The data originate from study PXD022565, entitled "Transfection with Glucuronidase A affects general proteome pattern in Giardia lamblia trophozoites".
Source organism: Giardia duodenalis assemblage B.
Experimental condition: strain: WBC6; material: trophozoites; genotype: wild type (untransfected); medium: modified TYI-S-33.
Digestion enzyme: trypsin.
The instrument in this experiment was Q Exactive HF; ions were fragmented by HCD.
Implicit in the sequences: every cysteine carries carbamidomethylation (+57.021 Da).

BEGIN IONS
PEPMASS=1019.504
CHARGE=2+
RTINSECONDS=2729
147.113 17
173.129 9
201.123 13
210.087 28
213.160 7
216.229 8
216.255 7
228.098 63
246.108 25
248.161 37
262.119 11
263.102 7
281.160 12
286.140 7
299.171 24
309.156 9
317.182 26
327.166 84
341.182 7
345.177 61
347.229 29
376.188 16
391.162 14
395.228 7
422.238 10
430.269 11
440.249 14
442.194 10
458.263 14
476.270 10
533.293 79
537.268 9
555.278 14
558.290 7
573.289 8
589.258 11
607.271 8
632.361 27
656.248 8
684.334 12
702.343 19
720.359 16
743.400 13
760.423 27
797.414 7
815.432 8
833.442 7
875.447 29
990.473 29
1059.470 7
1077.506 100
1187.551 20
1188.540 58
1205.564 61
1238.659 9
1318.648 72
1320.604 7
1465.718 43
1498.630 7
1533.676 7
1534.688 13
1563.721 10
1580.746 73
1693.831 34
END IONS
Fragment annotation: y1 +K at 147.11 | y2 +T at 248.16 | y3 +V at 347.23 | y4 +E at 476.27 | y5 +G at 533.29 | y6 +V at 632.36 | y7 +Q at 760.42 | y8 +D at 875.45 | y9 +D at 990.47 | y10 +S at 1077.51 | y11 +Q at 1205.56 | y12 +L at 1318.65 | y13 +F at 1465.72 | y14 +D at 1580.75 | y15 +I at 1693.83 | b3 +GST at 246.11 | b4 +V at 345.18 | b5 +I at 458.26 | b6 +D at 573.29 | b7 +F at 720.36 | b8 +L at 833.44 | y7-NH3 at 743.40 | y11-H2O at 1187.55 | y11-NH3 at 1188.54 | y14-NH3 at 1563.72 | b3-H2O at 228.10 | b4-H2O at 327.17 | b5-H2O at 440.25 | b6-H2O at 555.28 | b7-H2O at 702.34 | b8-H2O at 815.43 | a4 at 317.18 | a5 at 430.27 | int TV-CO at 173.13 | int TV at 201.12 | int VI at 213.16 | int DF at 263.10 | int VGE at 286.14 | int IDF at 376.19
Best candidate: GSTVIDFLQSDDQVGEVTK
Conf.: almost certain
Modifications: none
Elemental formula: C87H140N22O34
Calculated monoisotopic mass: 2036.9902 Da
Residues the ladder does not order: G1-T3